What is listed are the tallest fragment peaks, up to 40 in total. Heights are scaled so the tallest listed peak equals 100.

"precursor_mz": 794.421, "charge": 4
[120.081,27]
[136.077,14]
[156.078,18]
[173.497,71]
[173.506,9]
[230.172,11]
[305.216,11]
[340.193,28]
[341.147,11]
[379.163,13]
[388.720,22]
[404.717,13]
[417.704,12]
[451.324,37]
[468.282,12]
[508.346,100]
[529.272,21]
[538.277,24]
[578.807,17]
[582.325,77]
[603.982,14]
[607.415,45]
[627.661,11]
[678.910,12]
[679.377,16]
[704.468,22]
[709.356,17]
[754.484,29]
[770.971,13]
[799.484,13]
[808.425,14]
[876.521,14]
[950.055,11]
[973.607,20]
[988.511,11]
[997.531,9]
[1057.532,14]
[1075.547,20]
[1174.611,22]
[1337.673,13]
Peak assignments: y1 +K[TMTpro] = 451.324, y2 +G = 508.346, y3 +V = 607.415, y4 +F = 754.484, b1 +[TMTpro]-Y = 468.282, b3 +GG = 582.325, b4 +P = 679.377, b7 +PPD = 988.511, b8 +S = 1075.547, b9 +V = 1174.611, b10 +Y = 1337.673, b8-H2O = 1057.532, Imm-F = 120.081, Imm-Y = 136.077, intact tag = 305.216
Proposed peptide: [TMTpro]-YGGPPPDSVYSGQQPSVGTEIFVGK[TMTpro] 90%
Modified residues: a TMTpro tag on the N-terminus and a TMTpro tag on K25
Molecular formula: C132[13C]14H222N30[15N]4O44
Calculated monoisotopic mass: 3173.6530 Da
Explained intensity: 51%
Bond coverage: 11 of 24
Protein match: Heterogeneous nuclear ribonucleoprotein Q (Syncrip, Q7TMK9)
Position in protein: 144-168
Protein's organism: Mus musculus
Observed mass: 3173.655 Da

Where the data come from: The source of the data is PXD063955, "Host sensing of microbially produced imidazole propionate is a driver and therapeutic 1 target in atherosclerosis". The sample was taken from Mus musculus. enzyme=trypsin. Acquired on Orbitrap Fusion with HCD.